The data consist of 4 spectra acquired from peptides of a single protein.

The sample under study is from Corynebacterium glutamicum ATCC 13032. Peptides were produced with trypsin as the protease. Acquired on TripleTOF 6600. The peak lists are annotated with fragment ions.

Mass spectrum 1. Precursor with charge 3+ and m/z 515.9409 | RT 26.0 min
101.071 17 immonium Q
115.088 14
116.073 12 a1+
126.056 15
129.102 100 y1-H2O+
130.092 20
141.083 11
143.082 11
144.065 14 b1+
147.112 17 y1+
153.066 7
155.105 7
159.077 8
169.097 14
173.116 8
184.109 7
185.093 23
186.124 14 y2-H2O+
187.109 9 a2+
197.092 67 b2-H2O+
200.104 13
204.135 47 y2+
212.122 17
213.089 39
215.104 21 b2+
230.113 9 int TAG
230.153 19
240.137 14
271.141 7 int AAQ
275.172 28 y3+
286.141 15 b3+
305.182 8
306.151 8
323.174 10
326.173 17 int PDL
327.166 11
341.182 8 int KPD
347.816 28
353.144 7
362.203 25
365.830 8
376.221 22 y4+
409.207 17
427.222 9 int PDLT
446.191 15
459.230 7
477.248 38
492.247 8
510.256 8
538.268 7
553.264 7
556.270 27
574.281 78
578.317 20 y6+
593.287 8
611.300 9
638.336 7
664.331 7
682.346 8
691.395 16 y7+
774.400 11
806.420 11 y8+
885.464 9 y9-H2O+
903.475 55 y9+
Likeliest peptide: [Acetyl]-TAAQTKPDLTTTAGK, probability 99%

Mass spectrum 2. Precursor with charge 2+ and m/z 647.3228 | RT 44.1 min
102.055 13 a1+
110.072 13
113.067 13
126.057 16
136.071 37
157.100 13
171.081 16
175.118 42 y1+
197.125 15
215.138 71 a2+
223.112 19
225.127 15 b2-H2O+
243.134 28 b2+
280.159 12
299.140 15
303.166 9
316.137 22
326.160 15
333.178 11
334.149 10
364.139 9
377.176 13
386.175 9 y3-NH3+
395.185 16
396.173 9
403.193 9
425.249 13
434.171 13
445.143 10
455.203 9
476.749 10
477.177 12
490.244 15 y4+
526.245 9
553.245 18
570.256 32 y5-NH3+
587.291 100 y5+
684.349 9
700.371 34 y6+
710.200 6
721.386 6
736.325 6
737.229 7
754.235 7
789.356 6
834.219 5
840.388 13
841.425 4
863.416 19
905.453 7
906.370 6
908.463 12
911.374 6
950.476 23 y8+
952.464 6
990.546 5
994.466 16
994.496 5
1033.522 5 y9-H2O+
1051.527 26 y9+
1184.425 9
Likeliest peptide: ELTSYLPSNNR, probability 99%

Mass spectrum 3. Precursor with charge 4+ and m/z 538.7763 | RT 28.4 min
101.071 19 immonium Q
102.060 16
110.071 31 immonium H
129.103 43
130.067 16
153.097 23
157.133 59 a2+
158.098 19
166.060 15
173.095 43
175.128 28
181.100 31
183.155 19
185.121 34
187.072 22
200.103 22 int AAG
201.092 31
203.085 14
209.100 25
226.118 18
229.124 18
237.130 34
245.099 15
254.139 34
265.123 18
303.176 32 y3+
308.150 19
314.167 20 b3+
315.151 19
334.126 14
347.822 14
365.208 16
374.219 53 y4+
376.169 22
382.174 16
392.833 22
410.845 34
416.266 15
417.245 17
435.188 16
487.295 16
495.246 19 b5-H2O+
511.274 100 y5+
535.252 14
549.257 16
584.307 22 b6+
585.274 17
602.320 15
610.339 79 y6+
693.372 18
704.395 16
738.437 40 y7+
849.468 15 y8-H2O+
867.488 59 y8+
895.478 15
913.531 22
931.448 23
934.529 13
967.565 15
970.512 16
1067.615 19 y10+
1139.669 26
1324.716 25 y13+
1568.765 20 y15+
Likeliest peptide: LAEAQAPM[Oxidation]GEATVEKVHAAGR, probability 99%

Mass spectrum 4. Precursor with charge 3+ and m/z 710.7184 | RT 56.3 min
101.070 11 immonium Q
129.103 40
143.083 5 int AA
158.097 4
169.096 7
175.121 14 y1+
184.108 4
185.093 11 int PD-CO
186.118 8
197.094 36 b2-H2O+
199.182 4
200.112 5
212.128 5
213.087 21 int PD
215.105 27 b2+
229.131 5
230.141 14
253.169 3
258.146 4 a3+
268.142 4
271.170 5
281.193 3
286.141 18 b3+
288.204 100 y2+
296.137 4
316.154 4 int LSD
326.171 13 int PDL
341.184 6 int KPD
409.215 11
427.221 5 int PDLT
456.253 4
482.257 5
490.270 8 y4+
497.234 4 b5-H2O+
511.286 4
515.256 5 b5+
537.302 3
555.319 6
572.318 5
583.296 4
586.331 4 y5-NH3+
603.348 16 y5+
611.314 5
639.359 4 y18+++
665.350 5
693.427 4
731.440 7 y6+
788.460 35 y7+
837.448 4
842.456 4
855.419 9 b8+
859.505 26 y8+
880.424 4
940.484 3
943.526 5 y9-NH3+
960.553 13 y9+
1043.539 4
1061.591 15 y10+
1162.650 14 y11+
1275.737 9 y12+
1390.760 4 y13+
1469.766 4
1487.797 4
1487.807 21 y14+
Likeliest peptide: [Acetyl]-TAAQTKPDLTTTAGKLSDLR, probability 99%

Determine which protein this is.
Detergent sensitivity rescuer dtsR2 (Cgl0707, Q8NSG8).

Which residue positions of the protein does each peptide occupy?
TAAQTKPDLTTTAGK (2-16), TAAQTKPDLTTTAGKLSDLR (2-21), LAEAQAPMGEATVEKVHAAGR (24-44), ELTSYLPSNNR (252-262).

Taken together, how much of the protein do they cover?
That is 52 of 537 residues, so 10%.